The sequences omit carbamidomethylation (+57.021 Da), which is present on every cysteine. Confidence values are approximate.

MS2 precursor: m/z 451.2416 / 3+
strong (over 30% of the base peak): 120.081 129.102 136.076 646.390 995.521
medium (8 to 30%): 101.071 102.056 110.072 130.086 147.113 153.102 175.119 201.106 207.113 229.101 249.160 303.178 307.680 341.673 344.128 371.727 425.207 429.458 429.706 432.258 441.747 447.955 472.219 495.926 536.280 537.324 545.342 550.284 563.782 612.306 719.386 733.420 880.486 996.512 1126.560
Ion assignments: {"y1 +K": 147.113, "y3 +RE": 432.258, "y4 +I": 545.342, "y5 +T": 646.390, "y6 +S": 733.420, "y7 +F": 880.486, "y8 +D": 995.521, "y9 +M": 1126.560, "y9++": 563.782, "y10++ +P": 612.306, "b4": 472.219, "y1-H2O": 129.102, "y1-NH3": 130.086, "internal-PMD": 344.128, "Imm-E": 102.056, "Imm-F": 120.081}
Proposed peptides:
1. KPMDFSTIREK (secure)
Modified residues: none; Elemental formula: C59H98N16O18S; Order taken from the database: R9-E10

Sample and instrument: Derived from Homo sapiens. Conditions of this sample: strain: U2OS; treatment: hydroxyurea; time: 24 h; extract: His10-SUMO-2 conjugate purification (denaturing). Cleavage enzyme: trypsin. Fragmentation was done with HCD.